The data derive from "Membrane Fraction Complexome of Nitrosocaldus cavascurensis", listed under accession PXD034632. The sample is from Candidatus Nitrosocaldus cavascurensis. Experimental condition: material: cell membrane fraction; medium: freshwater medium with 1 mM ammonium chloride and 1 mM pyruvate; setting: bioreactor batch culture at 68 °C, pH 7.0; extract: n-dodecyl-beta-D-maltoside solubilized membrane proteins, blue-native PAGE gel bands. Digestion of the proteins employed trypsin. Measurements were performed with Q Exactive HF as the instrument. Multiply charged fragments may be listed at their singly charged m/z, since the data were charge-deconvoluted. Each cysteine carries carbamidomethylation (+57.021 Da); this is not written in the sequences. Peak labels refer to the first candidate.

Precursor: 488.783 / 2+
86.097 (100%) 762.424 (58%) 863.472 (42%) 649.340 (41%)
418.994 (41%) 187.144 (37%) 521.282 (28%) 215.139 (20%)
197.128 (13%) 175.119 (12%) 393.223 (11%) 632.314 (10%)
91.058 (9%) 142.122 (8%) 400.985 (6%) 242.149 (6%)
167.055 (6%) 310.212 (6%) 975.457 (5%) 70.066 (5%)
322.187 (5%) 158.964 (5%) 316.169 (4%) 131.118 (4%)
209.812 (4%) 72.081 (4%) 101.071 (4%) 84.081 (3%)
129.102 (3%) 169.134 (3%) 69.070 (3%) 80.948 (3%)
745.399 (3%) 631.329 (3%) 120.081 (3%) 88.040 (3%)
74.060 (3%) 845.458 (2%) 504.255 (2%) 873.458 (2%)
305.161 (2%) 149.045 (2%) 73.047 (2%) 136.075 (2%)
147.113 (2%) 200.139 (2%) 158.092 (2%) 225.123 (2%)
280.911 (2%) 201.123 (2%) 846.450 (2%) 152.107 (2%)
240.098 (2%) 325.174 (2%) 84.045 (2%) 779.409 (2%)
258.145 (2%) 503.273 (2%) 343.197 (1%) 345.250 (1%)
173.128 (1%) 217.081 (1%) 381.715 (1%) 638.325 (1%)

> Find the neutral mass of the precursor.
By the relation M = (m/z − 1.00728) × 2, M is 975.551 Da.

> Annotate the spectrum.
* 74.060 = imm. T
* 84.045 = imm. Q-NH3
* 86.097 = imm. L/I
* 101.071 = imm. Q
* 120.081 = imm. F
* 158.092 = y1-NH3
* 175.119 = y1
* 187.144 = a2
* 197.128 = b2-H2O
* 215.139 = b2
* 242.149 = int(LQ)
* 305.161 = y2-NH3
* 310.212 = b3-H2O
* 322.187 = y2
* 325.174 = y5 2+
* 343.197 = int(TLQ)
* 381.715 = y6 2+
* 393.223 = y3
* 503.273 = y4-H2O
* 504.255 = y4-NH3
* 521.282 = y4
* 632.314 = y5-NH3
* 649.340 = y5
* 745.399 = y6-NH3
* 762.424 = y6
* 845.458 = y7-H2O
* 846.450 = y7-NH3
* 863.472 = y7

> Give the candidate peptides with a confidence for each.
ITLQQAFR
Estimated probability: 99%